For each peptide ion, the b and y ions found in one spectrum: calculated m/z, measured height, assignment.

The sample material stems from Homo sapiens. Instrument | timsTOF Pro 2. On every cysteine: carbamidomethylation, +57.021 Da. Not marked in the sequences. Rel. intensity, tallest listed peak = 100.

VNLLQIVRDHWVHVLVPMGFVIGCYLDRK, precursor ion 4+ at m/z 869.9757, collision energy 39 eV
1. MZ=303.214 intensity=12 annotation=y(2)
2. MZ=327.203 intensity=98 annotation=b(3)
3. MZ=347.698 intensity=35 annotation=y(5) 2+
4. MZ=418.241 intensity=11 annotation=y(3)
5. MZ=456.224 intensity=14 annotation=y(7) 2+
6. MZ=512.766 intensity=37 annotation=y(8) 2+
7. MZ=531.325 intensity=24 annotation=y(4)
8. MZ=594.846 intensity=35 annotation=b(10) 2+
9. MZ=635.834 intensity=28 annotation=y(10) 2+
10. MZ=664.345 intensity=24 annotation=y(11) 2+
11. MZ=687.886 intensity=58 annotation=b(11) 2+
12. MZ=694.388 intensity=100 annotation=y(5)
13. MZ=737.420 intensity=45 annotation=b(12) 2+
14. MZ=778.392 intensity=25 annotation=y(13) 2+
15. MZ=805.949 intensity=12 annotation=b(13) 2+
16. MZ=827.926 intensity=13 annotation=y(14) 2+
17. MZ=854.419 intensity=63 annotation=y(6)
18. MZ=855.484 intensity=75 annotation=b(14) 2+
19. MZ=884.468 intensity=49 annotation=y(15) 2+
20. MZ=911.440 intensity=39 annotation=y(7)
21. MZ=912.026 intensity=52 annotation=b(15) 2+
22. MZ=961.560 intensity=32 annotation=b(16) 2+
23. MZ=1002.532 intensity=57 annotation=y(17) 2+
24. MZ=1024.524 intensity=38 annotation=y(8)
25. MZ=1051.626 intensity=49 annotation=b(9)
26. MZ=1052.066 intensity=28 annotation=y(18) 2+
27. MZ=1104.117 intensity=39 annotation=b(19) 2+
28. MZ=1145.105 intensity=63 annotation=y(19) 2+
29. MZ=1177.651 intensity=26 annotation=b(20) 2+
30. MZ=1188.685 intensity=66 annotation=b(10)
31. MZ=1227.186 intensity=23 annotation=b(21) 2+
32. MZ=1374.764 intensity=24 annotation=b(11)
33. MZ=1555.776 intensity=12 annotation=y(13)

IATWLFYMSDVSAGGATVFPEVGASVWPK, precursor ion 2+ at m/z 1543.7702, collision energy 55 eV
1. MZ=430.245 intensity=73 annotation=y(3)
2. MZ=472.255 intensity=14 annotation=b(4)
3. MZ=585.340 intensity=71 annotation=b(5)
4. MZ=616.345 intensity=37 annotation=y(5)
5. MZ=687.382 intensity=47 annotation=y(6)
6. MZ=732.408 intensity=22 annotation=b(6)
7. MZ=744.404 intensity=80 annotation=y(7)
8. MZ=895.471 intensity=27 annotation=b(7)
9. MZ=1026.512 intensity=22 annotation=b(8)
10. MZ=1069.568 intensity=37 annotation=y(10)
11. MZ=1216.636 intensity=100 annotation=y(11)
12. MZ=1327.639 intensity=12 annotation=b(11)
13. MZ=1416.752 intensity=47 annotation=y(13)
14. MZ=1485.708 intensity=11 annotation=b(13)
15. MZ=1487.789 intensity=35 annotation=y(14)
16. MZ=1542.730 intensity=12 annotation=b(14)
17. MZ=1544.811 intensity=30 annotation=y(15)
18. MZ=1601.832 intensity=11 annotation=y(16)

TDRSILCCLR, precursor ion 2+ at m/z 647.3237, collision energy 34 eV
1. MZ=373.183 intensity=19 annotation=b(3)
2. MZ=448.234 intensity=98 annotation=y(3)
3. MZ=573.299 intensity=48 annotation=b(5)
4. MZ=608.264 intensity=21 annotation=y(4)
5. MZ=686.383 intensity=25 annotation=b(6)
6. MZ=721.348 intensity=98 annotation=y(5)
7. MZ=846.414 intensity=88 annotation=b(7)
8. MZ=921.464 intensity=100 annotation=y(7)
9. MZ=1119.529 intensity=81 annotation=b(9)

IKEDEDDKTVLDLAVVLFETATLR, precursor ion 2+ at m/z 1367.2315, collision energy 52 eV
1. MZ=486.256 intensity=60 annotation=b(4)
2. MZ=615.298 intensity=42 annotation=b(5)
3. MZ=845.352 intensity=100 annotation=b(7)
4. MZ=950.531 intensity=47 annotation=y(8)
5. MZ=1049.599 intensity=22 annotation=y(9)
6. MZ=1401.674 intensity=20 annotation=b(12)
7. MZ=1447.816 intensity=69 annotation=y(13)
8. MZ=1514.758 intensity=40 annotation=b(13)
9. MZ=1659.968 intensity=47 annotation=y(15)

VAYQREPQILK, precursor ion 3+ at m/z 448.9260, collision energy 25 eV
1. MZ=260.197 intensity=100 annotation=y(2)
2. MZ=442.272 intensity=30 annotation=y(7) 2+
3. MZ=501.340 intensity=72 annotation=y(4)
4. MZ=506.301 intensity=48 annotation=y(8) 2+
5. MZ=587.833 intensity=71 annotation=y(9) 2+
6. MZ=598.392 intensity=33 annotation=y(5)
7. MZ=623.351 intensity=51 annotation=y(10) 2+
8. MZ=727.435 intensity=39 annotation=y(6)
9. MZ=747.378 intensity=24 annotation=b(6)
10. MZ=1011.595 intensity=33 annotation=y(8)

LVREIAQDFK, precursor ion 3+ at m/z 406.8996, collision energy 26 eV
1. MZ=294.181 intensity=51 annotation=y(2)
2. MZ=369.261 intensity=60 annotation=b(3)
3. MZ=409.208 intensity=59 annotation=y(3)
4. MZ=498.303 intensity=70 annotation=b(4)
5. MZ=503.769 intensity=65 annotation=y(8) 2+
6. MZ=537.267 intensity=76 annotation=y(4)
7. MZ=553.304 intensity=68 annotation=y(9) 2+
8. MZ=608.304 intensity=75 annotation=y(5)
9. MZ=611.388 intensity=100 annotation=b(5)
10. MZ=682.425 intensity=84 annotation=b(6)
11. MZ=810.483 intensity=40 annotation=b(7)